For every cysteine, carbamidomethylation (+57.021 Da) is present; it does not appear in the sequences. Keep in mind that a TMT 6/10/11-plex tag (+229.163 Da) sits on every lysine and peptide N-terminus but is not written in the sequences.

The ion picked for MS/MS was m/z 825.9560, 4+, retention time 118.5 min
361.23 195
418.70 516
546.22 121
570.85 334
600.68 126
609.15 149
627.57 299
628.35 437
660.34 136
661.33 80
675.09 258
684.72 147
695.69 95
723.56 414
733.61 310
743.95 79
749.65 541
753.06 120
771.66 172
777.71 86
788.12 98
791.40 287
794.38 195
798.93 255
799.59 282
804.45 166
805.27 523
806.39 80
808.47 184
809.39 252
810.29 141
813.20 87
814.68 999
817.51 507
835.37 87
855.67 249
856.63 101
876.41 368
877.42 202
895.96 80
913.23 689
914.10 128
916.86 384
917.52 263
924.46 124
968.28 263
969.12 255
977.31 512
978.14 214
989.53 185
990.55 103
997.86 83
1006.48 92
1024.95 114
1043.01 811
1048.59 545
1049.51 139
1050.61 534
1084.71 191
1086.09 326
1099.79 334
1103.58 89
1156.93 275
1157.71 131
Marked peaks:
- 733.61: y2 +KK
- 627.57: y4 2+ +YK
- 749.65: y6 2+ +ED
- 855.67: y8 2+ +LV
- 977.31: y10 2+ +QD
- 1043.01: y11 2+ +M
- 695.69: y11 3+
- 1099.79: y12 2+ +N
- 1156.93: y13 2+ +N
- 771.66: y13 3+
- 809.39: y14 3+ +L
- 660.34: b4
- 876.41: b6 +SE
- 989.53: b7 +L
- 1103.58: b8 +N
- 675.09: b10 2+ +NM
- 546.22: b3 or y3 2+
- 877.42: b6 isotope
- 990.55: b7 isotope
First choice: TSQNSELNNMQDLVEDYKKK
Probability correct: 0.99
Mods: only the fixed ones
Calculated monoisotopic mass: 3299.7843 Da
Precursor error: +3.2 ppm
Share of listed intensity explained: 32%
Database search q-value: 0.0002
From protein: Keratin, type II cytoskeletal 2 epidermal (KRT2, P35908)
Position in protein: 248-267
Neutral mass: 3299.795 Da
Order not fixed by the main ion series: T1-N4, S5-E6, Q11-D12, L13-V14, E15-D16, Y17-K18

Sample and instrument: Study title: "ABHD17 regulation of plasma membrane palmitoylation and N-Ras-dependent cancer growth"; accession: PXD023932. Taxonomy: Homo sapiens. Sample details: strain: OCI-AML3; material: cells. Proteolysis: trypsin. Spectra were acquired by CID fragmentation. MS2 resolution: low (0.5 m/z tolerance).